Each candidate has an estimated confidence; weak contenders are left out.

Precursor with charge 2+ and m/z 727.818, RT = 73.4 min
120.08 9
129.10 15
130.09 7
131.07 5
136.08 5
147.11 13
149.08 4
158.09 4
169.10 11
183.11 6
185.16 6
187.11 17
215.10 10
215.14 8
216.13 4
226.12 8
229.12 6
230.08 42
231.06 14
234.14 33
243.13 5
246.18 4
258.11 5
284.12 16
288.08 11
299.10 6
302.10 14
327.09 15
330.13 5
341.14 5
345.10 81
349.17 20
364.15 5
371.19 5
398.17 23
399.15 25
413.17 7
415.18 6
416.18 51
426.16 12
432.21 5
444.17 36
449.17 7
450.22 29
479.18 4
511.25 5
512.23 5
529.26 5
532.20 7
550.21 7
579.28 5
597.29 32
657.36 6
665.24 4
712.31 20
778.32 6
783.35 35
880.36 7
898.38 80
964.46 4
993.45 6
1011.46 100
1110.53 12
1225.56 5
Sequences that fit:
  GGDDVIDADFTDSK (99%)
Monoisotopic mass: 1453.6209 Da
Intensity explained: 79%
Bond coverage: 11 of 13
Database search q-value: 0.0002
From protein: Uncharacterized protein (AXG93_1409s1230, A0A176WKT2)
Location: 698-711
Measured neutral mass: 1453.621 Da
Specificity: one end was not made by the enzyme
Assignments:
* 120.08 = imm(F)
* 129.10 = y1-H2O
* 130.09 = y1-NH3
* 147.11 = y1
* 187.11 = DV-CO internal
* 215.10 = DV internal
* 216.13 = y2-H2O
* 229.12 = ID internal
* 230.08 = b3
* 231.06 = DD internal
* 234.14 = y2
* 288.08 = GDD internal
* 302.10 = DAD internal
* 327.09 = b4-H2O
* 330.13 = DDV internal
* 345.10 = b4
* 349.17 = y3
* 364.15 = DFT internal
* 415.18 = IDAD internal
* 416.18 = a5
* 426.16 = b5-H2O
* 432.21 = y4-H2O
* 444.17 = b5
* 449.17 = DADF internal
* 450.22 = y4
* 479.18 = DFTD internal
* 579.28 = y5-H2O
* 597.29 = y5
* 712.31 = y6
* 783.35 = y7
* 880.36 = y8-H2O
* 898.38 = y8
* 993.45 = y9-H2O
* 1011.46 = y9
* 1110.53 = y10
* 1225.56 = y11

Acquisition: Sample: Marchantia polymorpha. The proteins were cleaved with trypsin. How were the spectra acquired? On Orbitrap Exploris 480, using HCD.